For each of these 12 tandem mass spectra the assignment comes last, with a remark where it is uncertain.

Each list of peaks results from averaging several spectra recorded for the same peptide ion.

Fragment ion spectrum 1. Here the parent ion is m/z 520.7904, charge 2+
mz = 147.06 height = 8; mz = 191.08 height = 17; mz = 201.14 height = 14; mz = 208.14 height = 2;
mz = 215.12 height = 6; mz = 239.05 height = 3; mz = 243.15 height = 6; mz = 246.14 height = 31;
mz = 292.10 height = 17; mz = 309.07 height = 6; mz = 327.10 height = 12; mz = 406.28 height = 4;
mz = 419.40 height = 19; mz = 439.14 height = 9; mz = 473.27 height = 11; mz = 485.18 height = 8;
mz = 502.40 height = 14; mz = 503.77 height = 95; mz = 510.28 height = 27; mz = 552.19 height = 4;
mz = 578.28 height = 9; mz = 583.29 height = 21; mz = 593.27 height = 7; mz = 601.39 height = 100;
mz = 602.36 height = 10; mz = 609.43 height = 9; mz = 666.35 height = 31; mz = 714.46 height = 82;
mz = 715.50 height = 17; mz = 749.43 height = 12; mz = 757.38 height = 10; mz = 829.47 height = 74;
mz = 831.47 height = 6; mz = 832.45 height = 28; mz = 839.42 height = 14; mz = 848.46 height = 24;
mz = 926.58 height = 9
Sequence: NPDIEIIAR
P(correct): 99%
Modifications: none; Calculated monoisotopic mass: 1039.5662 Da; Taxon: Escherichia coli; Order taken from the database: E5-I7, A8-R9
Identified fragments: 246.14 y2+ +AR, 601.39 y5+ +EII, 714.46 y6+ +I, 829.47 y7+ +D, 926.58 y8+ +P, 327.10 b3+ +NPD, 583.29 y5-H2O+, 406.28 y7-H2O++, 309.07 b3-H2O+, 552.19 b5-NH3+, 848.46 b8-H2O+, 602.36 y5+ isotope, 715.50 y6+ isotope

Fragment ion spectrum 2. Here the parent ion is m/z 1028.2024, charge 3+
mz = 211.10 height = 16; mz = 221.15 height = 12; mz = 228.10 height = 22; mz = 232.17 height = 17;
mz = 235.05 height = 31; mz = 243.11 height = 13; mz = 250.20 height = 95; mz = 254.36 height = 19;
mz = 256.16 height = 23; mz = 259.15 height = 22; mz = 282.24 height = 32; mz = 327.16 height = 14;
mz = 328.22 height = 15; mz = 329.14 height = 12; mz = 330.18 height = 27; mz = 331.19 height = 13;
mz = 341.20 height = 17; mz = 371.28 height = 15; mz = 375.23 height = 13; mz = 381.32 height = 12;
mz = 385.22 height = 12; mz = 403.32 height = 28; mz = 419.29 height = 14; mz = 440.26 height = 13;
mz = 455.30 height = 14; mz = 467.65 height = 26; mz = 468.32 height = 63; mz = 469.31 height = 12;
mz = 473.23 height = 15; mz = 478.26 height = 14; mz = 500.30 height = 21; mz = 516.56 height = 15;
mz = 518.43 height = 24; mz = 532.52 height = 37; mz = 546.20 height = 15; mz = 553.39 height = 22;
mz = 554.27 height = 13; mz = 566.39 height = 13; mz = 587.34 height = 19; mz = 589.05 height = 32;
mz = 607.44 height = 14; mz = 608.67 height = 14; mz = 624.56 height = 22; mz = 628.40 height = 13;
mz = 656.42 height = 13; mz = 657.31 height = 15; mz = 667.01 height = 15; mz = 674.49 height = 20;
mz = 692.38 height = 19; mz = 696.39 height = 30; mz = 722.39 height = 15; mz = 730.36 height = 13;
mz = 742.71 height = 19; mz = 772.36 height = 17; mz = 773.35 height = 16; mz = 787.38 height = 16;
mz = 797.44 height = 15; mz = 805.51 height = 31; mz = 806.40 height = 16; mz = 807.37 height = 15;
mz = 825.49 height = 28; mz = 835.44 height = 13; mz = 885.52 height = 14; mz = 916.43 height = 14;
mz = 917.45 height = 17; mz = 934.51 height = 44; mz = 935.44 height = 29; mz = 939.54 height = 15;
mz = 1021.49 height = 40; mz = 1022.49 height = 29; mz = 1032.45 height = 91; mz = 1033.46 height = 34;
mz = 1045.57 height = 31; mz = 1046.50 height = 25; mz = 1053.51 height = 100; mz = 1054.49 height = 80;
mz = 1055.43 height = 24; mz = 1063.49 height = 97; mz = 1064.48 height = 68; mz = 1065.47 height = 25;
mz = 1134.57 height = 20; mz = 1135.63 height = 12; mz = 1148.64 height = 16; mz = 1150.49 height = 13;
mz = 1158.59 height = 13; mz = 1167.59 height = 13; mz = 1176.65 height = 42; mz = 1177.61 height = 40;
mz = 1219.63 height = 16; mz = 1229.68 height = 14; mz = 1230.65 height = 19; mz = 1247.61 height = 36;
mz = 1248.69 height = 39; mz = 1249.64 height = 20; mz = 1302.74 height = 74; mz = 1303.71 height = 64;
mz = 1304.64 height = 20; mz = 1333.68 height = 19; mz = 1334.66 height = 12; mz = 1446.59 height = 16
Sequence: HPLAVSSLEELAN[Deamidated]GTFLPAIGEIDEL[Label:13C(6)]DPK
P(correct): 99%
Modifications: deamidation on N13 and a heavy SILAC label on L26; Calculated monoisotopic mass: 3081.5853 Da; Taxon: Escherichia coli; Order taken from the database: H1-P2, L3-A4, N13-L17, G21-E22, L26-K29
Identified fragments: 478.26 y4+, 607.44 y5+ +E, 722.39 y6+ +D, 835.44 y7+ +I, 1021.49 y9+ +GE, 1134.57 y10+ +I, 1302.74 y12+ +PA, 235.05 b2+ +HP, 419.29 b4+ +LA, 518.43 b5+ +V, 692.38 b7+ +SS, 805.51 b8+ +L, 403.32 b8++, 934.51 b9+ +E, 1063.49 b10+ +E, 532.52 b10++, 1176.65 b11+ +L, 589.05 b11++, 1247.61 b12+ +A, 624.56 b12++, 939.54 b18++, 341.20 y3-H2O+, 330.18 b3-H2O+, 500.30 b5-H2O+, 587.34 b6-H2O+, 1045.57 b10-H2O+, 1158.59 b11-H2O+, 1148.64 a11+, 1219.63 a12+, 1229.68 b12-H2O+ or b24-H2O++, 806.40 b8+ isotope, 935.44 b9+ isotope, 1022.49 y9+ isotope, 1046.50 b10-H2O+ isotope, 1064.48 b10+ isotope, 1135.63 y10+ isotope, 1303.71 y12+ isotope

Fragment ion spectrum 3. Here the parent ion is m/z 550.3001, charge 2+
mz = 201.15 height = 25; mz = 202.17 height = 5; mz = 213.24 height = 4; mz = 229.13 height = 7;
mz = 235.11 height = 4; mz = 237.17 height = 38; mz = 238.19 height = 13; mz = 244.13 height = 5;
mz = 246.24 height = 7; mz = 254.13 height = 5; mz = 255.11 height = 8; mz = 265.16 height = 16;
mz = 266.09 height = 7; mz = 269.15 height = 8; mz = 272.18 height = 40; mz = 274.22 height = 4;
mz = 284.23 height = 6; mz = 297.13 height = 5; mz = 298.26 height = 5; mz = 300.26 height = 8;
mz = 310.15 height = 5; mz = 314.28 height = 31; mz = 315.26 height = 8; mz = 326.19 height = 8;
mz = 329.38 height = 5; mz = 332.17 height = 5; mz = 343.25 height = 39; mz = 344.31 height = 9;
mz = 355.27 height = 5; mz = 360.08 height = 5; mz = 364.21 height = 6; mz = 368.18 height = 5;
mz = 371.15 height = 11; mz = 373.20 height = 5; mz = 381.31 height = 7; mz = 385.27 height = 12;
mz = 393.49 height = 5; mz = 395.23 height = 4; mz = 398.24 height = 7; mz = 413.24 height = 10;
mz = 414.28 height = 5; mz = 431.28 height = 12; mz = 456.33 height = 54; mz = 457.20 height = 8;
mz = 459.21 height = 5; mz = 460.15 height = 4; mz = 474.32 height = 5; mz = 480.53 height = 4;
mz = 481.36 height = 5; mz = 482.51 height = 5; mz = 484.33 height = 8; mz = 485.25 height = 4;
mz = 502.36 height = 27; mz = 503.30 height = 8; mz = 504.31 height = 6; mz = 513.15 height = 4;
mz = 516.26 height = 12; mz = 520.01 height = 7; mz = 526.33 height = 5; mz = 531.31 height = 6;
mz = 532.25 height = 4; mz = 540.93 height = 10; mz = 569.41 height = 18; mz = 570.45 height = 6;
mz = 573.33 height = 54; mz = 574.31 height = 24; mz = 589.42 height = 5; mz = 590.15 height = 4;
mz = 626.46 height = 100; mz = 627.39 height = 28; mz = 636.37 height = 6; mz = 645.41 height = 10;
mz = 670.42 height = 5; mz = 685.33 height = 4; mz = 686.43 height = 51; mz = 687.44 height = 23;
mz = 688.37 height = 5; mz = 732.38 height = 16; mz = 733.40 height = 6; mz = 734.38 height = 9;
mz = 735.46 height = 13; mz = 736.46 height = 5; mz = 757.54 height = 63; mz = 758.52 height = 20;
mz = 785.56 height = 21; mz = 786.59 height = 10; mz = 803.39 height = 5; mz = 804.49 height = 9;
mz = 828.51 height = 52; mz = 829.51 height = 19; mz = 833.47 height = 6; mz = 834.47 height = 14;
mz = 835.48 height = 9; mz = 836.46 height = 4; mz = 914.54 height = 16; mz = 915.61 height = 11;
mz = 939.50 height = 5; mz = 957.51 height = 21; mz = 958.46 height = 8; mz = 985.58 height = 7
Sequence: AAEAMGIIAPR
P(correct): 99%
Modifications: none; Calculated monoisotopic mass: 1098.5856 Da; Taxon: Escherichia coli; Order taken from the database: I8-R11
Identified fragments: 456.33 y4+, 569.41 y5+ +I, 626.46 y6+ +G, 757.54 y7+ +M, 828.51 y8+ +A, 957.51 y9+ +E, 474.32 b5+, 531.31 b6+ +G, 244.13 a3+, 255.11 y2-NH3+ or b3-NH3+, 272.18 y2+ or b3+, 326.19 y3-NH3+ or b4-NH3+, 343.25 y3+ or b4+, 457.20 y4+ isotope, 570.45 y5+ isotope, 627.39 y6+ isotope, 758.52 y7+ isotope, 829.51 y8+ isotope, 958.46 y9+ isotope

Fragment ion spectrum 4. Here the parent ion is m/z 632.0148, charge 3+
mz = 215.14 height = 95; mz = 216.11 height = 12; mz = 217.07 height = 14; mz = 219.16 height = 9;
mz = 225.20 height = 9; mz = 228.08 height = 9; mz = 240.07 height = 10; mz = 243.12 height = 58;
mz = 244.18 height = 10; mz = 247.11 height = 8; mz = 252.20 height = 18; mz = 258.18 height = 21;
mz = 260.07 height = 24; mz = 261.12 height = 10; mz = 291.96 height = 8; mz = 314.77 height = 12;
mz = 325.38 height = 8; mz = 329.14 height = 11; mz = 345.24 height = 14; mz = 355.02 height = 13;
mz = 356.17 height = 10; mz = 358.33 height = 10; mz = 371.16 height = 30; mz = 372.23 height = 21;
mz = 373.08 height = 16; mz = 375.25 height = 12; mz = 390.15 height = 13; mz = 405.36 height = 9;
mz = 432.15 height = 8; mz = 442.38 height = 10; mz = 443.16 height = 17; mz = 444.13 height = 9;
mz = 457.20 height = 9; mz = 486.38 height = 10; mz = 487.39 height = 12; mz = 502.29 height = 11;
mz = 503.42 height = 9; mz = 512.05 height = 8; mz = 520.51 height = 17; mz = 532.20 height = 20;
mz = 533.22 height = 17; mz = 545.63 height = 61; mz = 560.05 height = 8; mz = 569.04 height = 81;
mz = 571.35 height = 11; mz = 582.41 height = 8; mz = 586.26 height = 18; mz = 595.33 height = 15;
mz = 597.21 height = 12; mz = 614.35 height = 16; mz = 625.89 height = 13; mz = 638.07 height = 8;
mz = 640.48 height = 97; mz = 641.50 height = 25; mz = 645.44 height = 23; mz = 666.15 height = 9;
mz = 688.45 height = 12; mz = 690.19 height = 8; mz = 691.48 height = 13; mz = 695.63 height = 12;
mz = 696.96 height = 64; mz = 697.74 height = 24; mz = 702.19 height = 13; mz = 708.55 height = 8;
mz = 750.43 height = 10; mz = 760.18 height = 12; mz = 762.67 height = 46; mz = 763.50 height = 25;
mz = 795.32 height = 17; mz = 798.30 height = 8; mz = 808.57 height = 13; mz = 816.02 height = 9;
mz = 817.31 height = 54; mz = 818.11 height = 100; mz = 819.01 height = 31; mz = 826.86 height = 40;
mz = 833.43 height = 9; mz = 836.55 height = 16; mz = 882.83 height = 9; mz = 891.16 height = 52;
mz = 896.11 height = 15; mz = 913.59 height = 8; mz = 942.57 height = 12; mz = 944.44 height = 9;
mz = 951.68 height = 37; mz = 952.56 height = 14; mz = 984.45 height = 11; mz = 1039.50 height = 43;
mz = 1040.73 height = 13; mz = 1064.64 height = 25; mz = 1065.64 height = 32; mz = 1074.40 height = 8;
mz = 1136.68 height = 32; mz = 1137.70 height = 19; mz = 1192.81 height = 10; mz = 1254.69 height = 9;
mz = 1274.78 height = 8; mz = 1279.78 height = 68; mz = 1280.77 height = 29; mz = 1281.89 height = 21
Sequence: LEQMISQIDKL[Label:13C(6)]EDVVK
P(correct): 99%
Modifications: a heavy SILAC label on L11; Calculated monoisotopic mass: 1893.0224 Da; Taxon: Escherichia coli; Order taken from the database: S6-Q7, L11-D13, V14-K16
Identified fragments: 345.24 y3+ +VVK, 708.55 y6+ +L[Label:13C(6)]ED, 836.55 y7+ +K, 951.68 y8+ +D, 1064.64 y9+ +I, 1279.78 y11+ +SQ, 640.48 y11++, 696.96 y12++ +I, 762.67 y13++ +M, 826.86 y14++ +Q, 891.16 y15++ +E, 243.12 b2+ +LE, 371.16 b3+ +Q, 502.29 b4+ +M, 571.35 y5-H2O+, 215.14 a2+, 952.56 y8+ isotope, 1280.77 y11+ isotope

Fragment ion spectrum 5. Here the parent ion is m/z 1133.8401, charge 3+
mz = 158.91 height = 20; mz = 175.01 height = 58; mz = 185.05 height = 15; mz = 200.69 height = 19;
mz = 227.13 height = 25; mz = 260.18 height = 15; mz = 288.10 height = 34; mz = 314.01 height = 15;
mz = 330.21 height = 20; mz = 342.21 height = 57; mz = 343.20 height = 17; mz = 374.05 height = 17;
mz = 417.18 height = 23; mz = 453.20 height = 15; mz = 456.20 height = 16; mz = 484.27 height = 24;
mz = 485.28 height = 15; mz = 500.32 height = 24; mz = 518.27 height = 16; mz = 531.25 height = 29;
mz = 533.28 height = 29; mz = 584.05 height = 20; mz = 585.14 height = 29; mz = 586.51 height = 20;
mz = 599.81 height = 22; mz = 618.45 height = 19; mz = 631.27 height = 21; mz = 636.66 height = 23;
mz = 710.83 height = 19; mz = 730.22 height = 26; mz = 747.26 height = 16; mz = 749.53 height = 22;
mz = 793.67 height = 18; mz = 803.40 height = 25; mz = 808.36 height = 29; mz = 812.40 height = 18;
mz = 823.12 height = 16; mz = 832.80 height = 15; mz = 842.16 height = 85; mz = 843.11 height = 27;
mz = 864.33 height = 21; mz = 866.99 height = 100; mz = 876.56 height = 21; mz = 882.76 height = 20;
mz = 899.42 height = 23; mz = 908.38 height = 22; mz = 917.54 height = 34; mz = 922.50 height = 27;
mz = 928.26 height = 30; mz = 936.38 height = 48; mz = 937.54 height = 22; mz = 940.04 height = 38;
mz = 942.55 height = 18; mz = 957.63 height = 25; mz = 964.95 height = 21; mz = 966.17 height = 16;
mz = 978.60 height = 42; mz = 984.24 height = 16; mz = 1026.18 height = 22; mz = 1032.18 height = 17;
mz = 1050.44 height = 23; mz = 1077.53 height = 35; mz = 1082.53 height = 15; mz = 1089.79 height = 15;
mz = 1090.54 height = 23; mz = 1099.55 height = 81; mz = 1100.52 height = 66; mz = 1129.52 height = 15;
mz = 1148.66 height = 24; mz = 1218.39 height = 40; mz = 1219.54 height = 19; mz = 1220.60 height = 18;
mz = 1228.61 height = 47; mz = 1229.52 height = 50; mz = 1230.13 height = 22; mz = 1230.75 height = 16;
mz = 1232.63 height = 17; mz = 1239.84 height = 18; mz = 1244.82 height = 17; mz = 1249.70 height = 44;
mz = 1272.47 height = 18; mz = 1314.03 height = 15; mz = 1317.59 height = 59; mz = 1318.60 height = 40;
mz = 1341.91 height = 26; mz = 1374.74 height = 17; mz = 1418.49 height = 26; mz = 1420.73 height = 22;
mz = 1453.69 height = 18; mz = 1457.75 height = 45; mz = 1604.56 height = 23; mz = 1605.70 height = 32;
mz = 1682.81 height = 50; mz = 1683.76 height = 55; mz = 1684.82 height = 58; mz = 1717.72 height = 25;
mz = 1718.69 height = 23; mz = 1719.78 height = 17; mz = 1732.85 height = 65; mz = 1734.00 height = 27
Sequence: DEEMALRDEEVTGELPEDLEYEEFNEIR
P(correct): 99%
Modifications: none; Calculated monoisotopic mass: 3398.4984 Da; Taxon: Escherichia coli; Order taken from the database: D1-E3, M4-E10, G13-E14, P16-L19, E22-F24
Identified fragments: 175.01 y1+ +R, 288.10 y2+ +I, 417.18 y3+ +E, 531.25 y4+ +N, 936.38 y7+ +EEF, 1099.55 y8+ +Y, 1228.61 y9+ +E, 1682.81 y13+, 842.16 y13++, 374.05 b3+ +DEE, 1218.39 b10+, 1317.59 b11+ +V, 1418.49 b12+ +T, 1604.56 b14+ +GE, 1717.72 b15+ +L, 1232.63 b21++, 227.13 b2-H2O+, 1077.53 b19-H2O++, 1082.53 y8-NH3+ or y18-H2O++, 937.54 y7+ isotope, 1100.52 y8+ isotope, 1219.54 b10+ isotope, 1318.60 b11+ isotope, 1683.76 y13+ isotope, 1718.69 b15+ isotope

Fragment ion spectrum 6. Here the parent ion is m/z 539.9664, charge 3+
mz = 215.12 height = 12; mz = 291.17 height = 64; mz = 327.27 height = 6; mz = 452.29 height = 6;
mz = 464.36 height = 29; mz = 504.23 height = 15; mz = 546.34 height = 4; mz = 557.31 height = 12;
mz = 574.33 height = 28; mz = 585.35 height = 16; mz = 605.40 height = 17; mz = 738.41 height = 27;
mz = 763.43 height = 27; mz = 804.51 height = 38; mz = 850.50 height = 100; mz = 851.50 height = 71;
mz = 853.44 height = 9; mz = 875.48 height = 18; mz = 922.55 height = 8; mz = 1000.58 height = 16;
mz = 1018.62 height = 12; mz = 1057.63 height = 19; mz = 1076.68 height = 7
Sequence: LLTSQGPGTAIDFGLK
P(correct): 60%
Identified fragments: 464.36 y4+, 763.43 y7+ +AID, 1018.62 y10+ +PGT, 452.29 y9-H2O++, 1000.58 y10-H2O+, 1057.63 y11-H2O+

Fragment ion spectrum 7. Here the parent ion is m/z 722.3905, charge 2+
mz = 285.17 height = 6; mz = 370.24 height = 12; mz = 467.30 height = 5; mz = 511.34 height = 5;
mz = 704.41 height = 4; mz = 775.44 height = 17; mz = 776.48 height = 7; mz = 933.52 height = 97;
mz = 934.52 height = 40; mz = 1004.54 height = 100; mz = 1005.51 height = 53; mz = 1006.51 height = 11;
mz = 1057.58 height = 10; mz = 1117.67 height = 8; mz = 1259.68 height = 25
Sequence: AIALAAGTC[Carbamidomethyl]QQLAR
P(correct): 90%
Modifications: carbamidomethylation on C9; Calculated monoisotopic mass: 1442.7664 Da; Taxon: Escherichia coli; Order taken from the database: A1-I2, A3-A5, G7-T8, C9-R14
Identified fragments: 775.44 y6+, 933.52 y8+ +GT, 467.30 y8++, 1004.54 y9+ +A, 1259.68 y12+ +ALA, 511.34 b6+, 1057.58 y10-H2O+ or a11+, 776.48 y6+ isotope, 934.52 y8+ isotope, 1005.51 y9+ isotope

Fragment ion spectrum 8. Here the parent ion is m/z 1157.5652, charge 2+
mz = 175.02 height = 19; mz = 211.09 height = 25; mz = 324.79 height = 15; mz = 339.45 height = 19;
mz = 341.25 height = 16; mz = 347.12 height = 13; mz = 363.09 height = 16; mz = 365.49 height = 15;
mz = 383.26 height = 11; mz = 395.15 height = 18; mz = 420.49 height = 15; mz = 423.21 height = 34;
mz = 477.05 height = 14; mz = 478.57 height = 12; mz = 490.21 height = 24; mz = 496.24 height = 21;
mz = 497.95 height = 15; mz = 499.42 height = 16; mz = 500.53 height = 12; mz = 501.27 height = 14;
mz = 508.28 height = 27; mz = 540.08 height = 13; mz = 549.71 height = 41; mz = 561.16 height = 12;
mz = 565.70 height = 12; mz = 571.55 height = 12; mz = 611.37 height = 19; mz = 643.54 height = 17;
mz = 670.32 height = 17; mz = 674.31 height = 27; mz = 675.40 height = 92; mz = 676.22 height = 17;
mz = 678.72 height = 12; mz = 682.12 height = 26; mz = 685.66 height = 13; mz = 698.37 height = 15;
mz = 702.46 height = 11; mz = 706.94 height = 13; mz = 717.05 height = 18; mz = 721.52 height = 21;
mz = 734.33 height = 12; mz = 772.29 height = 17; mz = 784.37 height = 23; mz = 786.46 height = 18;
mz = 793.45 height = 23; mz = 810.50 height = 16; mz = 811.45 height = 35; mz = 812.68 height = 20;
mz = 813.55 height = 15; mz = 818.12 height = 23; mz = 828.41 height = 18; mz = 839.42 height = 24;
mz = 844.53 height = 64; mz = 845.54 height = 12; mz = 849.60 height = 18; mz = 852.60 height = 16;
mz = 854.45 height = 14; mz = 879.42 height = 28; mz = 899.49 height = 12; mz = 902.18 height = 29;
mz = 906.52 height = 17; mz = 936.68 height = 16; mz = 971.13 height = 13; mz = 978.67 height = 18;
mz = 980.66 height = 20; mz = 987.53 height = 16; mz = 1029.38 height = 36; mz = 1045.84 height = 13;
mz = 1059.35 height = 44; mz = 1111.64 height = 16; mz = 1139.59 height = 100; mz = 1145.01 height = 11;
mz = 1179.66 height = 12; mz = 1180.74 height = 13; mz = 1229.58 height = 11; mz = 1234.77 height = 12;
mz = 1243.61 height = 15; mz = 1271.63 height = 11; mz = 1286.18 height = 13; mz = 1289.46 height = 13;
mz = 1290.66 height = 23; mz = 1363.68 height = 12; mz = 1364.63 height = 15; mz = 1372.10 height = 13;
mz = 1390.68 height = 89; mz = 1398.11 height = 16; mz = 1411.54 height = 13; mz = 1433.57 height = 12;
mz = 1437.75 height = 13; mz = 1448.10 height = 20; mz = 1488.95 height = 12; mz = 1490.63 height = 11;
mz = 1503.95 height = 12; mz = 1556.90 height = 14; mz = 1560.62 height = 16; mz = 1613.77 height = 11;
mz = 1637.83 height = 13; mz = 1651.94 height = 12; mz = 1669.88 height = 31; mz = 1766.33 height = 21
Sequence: LPLTADAEITMEANPGTVEADR
P(correct): 99%
Modifications: none; Calculated monoisotopic mass: 2313.1158 Da; Order taken from the database: L1-P2, L3-A5, A7-E8, M11-E12, A13-N14, P15-V18, E19-D21
Identified fragments: 175.02 y1+ +R, 490.21 y4+ +EAD, 844.53 y8+, 1029.38 y10+ +AN, 1289.46 y12+ +ME, 1390.68 y13+ +T, 852.60 y16++ +AEI, 211.09 b2+ +LP, 496.24 b5+ +LTA, 611.37 b6+ +D, 811.45 b8+ +AE, 793.45 b8-H2O+, 906.52 b9-H2O+, 845.54 y8+ isotope

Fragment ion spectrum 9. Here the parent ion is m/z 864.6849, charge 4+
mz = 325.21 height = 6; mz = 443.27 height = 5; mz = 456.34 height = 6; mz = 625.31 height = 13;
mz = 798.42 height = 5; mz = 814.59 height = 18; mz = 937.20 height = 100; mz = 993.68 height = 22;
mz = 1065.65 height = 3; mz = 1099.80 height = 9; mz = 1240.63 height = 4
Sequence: IASAIADGVTETEVLLPDGASEHDYSLRPSDVK
P(correct): 60%
Identified fragments: 814.59 y7+, 937.20 y17++, 625.31 y17+++, 993.68 y18++ +L, 1099.80 y20++ +VL, 456.34 b5+, 798.42 b9+, 325.21 b4-H2O+, 1240.63 b13-H2O+

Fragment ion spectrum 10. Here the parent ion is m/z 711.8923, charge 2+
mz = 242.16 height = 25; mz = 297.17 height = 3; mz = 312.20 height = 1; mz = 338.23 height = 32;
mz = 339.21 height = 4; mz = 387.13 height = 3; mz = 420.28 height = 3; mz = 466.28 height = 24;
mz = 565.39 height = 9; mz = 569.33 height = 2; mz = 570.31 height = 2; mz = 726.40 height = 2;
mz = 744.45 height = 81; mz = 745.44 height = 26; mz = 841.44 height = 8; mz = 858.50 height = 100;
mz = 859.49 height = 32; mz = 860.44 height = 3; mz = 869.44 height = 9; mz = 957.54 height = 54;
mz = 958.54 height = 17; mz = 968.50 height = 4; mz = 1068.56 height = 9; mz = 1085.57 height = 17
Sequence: Q[Gln->pyro-Glu]LIQVNPDILMR
P(correct): 90%
Modifications: cyclisation to pyroglutamate on Q1; Calculated monoisotopic mass: 1421.7701 Da; Taxon: Escherichia coli; Order taken from the database: Q1-I3, P7-R12
Identified fragments: 744.45 y6+, 858.50 y7+ +N, 957.54 y8+ +V, 1085.57 y9+ +Q, 338.23 b3+ +Q[Gln->pyro-Glu]LI, 466.28 b4+ +Q, 565.39 b5+ +V, 726.40 y6-H2O+, 841.44 y7-NH3+, 1068.56 y9-NH3+, 745.44 y6+ isotope, 859.49 y7+ isotope, 958.54 y8+ isotope

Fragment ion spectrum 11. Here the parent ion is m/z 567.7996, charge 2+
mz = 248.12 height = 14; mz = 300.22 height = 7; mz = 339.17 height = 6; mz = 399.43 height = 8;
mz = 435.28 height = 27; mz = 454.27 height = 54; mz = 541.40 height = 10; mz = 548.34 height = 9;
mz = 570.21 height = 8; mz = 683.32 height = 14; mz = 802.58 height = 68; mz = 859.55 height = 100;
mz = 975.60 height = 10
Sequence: C[Carbamidomethyl]DGPSALPL[Label:13C(6)]AK
P(correct): 60%
Identified fragments: 802.58 y8+, 859.55 y9+ +G, 570.21 b6-H2O+, 683.32 b7-H2O+, 248.12 a2+

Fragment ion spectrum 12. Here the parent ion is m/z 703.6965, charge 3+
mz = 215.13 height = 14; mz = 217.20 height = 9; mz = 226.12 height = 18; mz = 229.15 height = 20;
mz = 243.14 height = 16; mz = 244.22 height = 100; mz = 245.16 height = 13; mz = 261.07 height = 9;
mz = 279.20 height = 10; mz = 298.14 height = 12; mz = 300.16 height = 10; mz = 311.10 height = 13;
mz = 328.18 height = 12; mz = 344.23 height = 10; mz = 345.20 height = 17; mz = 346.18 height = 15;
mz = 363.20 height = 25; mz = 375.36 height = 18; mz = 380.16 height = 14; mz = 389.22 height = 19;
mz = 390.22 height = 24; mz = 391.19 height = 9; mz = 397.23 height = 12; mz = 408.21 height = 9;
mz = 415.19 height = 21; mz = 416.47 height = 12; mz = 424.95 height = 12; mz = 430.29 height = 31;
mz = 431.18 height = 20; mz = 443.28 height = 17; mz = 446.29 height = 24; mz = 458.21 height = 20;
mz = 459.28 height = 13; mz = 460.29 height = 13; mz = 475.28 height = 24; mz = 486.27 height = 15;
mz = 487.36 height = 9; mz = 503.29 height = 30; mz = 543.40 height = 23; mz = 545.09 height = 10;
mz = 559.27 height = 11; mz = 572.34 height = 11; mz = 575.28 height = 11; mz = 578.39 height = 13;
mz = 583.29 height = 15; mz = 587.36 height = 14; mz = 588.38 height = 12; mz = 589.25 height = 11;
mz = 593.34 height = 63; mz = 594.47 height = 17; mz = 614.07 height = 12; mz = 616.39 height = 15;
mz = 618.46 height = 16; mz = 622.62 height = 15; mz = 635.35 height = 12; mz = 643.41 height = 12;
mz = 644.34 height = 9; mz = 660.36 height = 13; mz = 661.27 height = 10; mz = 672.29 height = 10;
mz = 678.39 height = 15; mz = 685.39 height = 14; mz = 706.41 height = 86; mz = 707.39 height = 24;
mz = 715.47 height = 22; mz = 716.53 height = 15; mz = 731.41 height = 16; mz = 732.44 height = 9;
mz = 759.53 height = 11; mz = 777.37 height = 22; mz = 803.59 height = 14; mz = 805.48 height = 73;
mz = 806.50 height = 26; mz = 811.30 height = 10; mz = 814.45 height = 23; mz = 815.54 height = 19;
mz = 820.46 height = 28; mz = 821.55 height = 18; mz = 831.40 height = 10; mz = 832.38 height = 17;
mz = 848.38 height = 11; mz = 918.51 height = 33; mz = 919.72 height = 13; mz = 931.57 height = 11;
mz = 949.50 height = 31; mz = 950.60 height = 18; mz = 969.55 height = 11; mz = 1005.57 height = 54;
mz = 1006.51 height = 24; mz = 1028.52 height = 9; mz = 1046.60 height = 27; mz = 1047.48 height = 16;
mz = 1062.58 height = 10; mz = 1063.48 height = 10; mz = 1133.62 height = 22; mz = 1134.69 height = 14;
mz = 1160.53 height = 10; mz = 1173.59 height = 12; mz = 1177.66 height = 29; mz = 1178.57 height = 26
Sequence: FGGQILDTVDIEN[Deamidated]YISVPK
P(correct): 99%
Modifications: deamidation on N13; Calculated monoisotopic mass: 2108.0678 Da; Taxon: Escherichia coli; Order taken from the database: F1-Q4, D10-N13, S16-V17, P18-K19
Identified fragments: 244.22 y2+ +PK, 430.29 y4+ +SV, 543.40 y5+ +I, 706.41 y6+ +Y, 390.22 b4+, 503.29 b5+ +I, 616.39 b6+ +L, 731.41 b7+ +D, 832.38 b8+ +T, 931.57 b9+ +V, 486.27 b5-NH3+, 814.45 b8-H2O+, 1046.60 b10+ or y9-NH3+, 391.19 b4+ isotope, 707.39 y6+ isotope, 732.44 b7+ isotope

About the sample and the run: The sample comes from Escherichia coli. The fragmentation method was HCD. The fragment scans are low resolution (about ±0.5 m/z).